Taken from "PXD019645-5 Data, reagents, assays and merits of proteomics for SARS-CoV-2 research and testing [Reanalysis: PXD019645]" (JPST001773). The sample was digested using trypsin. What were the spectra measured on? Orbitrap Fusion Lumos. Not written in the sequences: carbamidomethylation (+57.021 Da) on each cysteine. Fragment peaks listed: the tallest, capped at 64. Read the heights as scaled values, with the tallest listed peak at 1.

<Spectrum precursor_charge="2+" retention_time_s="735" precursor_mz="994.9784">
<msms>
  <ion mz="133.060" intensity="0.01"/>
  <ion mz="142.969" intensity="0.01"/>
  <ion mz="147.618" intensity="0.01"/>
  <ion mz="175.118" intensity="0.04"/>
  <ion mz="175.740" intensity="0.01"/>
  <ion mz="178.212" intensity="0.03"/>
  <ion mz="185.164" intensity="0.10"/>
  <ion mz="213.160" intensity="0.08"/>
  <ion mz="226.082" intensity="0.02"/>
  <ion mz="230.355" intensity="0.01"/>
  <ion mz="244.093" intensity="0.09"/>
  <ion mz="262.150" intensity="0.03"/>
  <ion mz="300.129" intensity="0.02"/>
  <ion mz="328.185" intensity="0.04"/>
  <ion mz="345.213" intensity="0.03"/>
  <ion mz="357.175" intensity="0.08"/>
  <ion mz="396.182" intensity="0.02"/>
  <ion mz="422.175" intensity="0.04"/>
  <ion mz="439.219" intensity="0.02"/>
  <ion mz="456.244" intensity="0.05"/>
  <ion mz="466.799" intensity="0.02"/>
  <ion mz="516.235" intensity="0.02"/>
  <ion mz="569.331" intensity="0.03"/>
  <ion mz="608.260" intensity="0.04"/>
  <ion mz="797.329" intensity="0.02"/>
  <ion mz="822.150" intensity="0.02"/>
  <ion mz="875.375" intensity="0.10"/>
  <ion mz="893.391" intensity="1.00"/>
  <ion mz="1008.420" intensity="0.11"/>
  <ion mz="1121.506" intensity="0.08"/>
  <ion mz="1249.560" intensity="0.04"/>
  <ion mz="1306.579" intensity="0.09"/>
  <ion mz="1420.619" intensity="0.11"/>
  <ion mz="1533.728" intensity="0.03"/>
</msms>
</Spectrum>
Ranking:
#1 VIDQLNGQLDPSTWCSR	99%
PTMs: only the fixed ones
Chemical formula: C84H133N25O29S
Theoretical neutral mass: 1987.9422 Da
Precursor mass error: +0.0 ppm
Intensity explained: 90%
Precursor neutral mass: 1987.942 Da
Stretches of unproven order: V1-I2, P11-T13
Fragment ions: 893.391 -> y7+ | 1008.420 -> y8+ | 1420.619 -> y12+ | 185.164 -> a2+ | 875.375 -> y7-H2O+ | 1306.579 -> y11+ | 244.093 -> internal DQ | 357.175 -> internal IDQ | 1121.506 -> y9+ | 213.160 -> b2+ | 456.244 -> b4+ | 1249.560 -> y10+ | 175.118 -> y1+ | 608.260 -> y4+ | 328.185 -> b3+ | 422.175 -> y3+ | 262.150 -> y2+ | 1533.728 -> y13+ | 569.331 -> b5+ | 300.129 -> internal NGQ | 439.219 -> b4-NH3+